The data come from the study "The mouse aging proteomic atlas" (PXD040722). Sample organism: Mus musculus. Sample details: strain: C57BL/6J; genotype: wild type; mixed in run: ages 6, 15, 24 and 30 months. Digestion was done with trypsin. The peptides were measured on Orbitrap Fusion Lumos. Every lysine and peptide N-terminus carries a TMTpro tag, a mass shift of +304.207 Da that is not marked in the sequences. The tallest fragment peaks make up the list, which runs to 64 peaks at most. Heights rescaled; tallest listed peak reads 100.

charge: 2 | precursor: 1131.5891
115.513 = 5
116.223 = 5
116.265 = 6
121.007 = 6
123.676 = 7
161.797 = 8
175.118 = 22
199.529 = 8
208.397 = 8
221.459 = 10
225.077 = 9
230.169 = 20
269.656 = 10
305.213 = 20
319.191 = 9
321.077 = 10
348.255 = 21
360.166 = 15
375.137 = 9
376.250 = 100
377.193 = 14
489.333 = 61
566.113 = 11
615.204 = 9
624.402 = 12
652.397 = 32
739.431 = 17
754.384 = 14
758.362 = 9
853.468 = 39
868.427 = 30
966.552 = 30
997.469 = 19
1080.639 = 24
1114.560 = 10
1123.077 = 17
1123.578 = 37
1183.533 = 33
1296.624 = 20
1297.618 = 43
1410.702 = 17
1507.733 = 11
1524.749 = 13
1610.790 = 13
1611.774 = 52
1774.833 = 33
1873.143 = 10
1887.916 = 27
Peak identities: 175.118 (y1) | 305.213 (intact tag) | 348.255 (a1) | 360.166 (y2-NH3) | 376.250 (b1) | 377.193 (y2) | 489.333 (b2) | 624.402 (a3) | 652.397 (b3) | 739.431 (b4) | 754.384 (y5) | 853.468 (b5) | 868.427 (y6) | 966.552 (b6) | 997.469 (y7) | 1123.077 (parent-NH3^2) | 1123.578 (parent-NH3^2+i) | 1183.533 (y9) | 1296.624 (y10)
Peptide candidates: {"ALYSNILGEENTYLW[Oxidation]R": "90%"}
Mods: oxidation on W15
Chemical formula: C97[13C]7H157N23[15N]2O31
Monoisotopic mass: 2261.1653 Da
Precursor mass error: -0.7 ppm
Organism: Mus musculus
Precursor neutral mass: 2261.164 Da
Residues whose order the peaks leave open: G8-E9, T12-L14